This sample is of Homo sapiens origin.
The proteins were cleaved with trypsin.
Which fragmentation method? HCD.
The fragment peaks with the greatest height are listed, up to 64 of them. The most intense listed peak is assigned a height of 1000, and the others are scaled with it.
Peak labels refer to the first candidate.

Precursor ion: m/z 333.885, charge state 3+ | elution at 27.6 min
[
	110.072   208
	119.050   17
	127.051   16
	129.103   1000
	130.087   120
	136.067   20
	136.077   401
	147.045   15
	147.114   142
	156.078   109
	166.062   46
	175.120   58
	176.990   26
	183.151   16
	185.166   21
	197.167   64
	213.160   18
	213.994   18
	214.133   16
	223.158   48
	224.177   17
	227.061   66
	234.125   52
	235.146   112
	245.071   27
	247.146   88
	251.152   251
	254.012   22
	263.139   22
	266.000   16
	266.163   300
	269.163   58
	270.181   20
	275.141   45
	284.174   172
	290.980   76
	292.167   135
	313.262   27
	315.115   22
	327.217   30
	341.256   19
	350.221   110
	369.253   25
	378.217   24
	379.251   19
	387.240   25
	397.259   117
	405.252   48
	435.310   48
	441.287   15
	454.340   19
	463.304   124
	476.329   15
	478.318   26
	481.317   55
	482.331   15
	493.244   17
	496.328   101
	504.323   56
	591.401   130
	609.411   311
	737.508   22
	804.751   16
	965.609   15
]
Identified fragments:
147.114,y1
284.174,y2
397.259,y3
496.328,y4
609.411,y5
737.508,y6
263.139,b2
504.323,b4
129.103,y1-H2O
130.087,y1-NH3
266.163,y2-H2O
379.251,y3-H2O
478.318,y4-H2O
235.146,a2
476.329,a4
341.256,int(KLV)
350.221,int(VIH)
405.252,int(YKL)
454.340,int(KLVI)
463.304,int(LVIH)
110.072,Imm-H
136.077,Imm-Y
Peptide: VYKLVIHK
Reliability: very strong
Formula: C49H82N12O10
Calculated mass: 998.6277 Da
Cleavages seen: 6 of 7
Source protein: GATOR1 complex protein DEPDC5 (DEPDC5, O75140)
Protein positions: 6-13
Neutral mass: 998.633 Da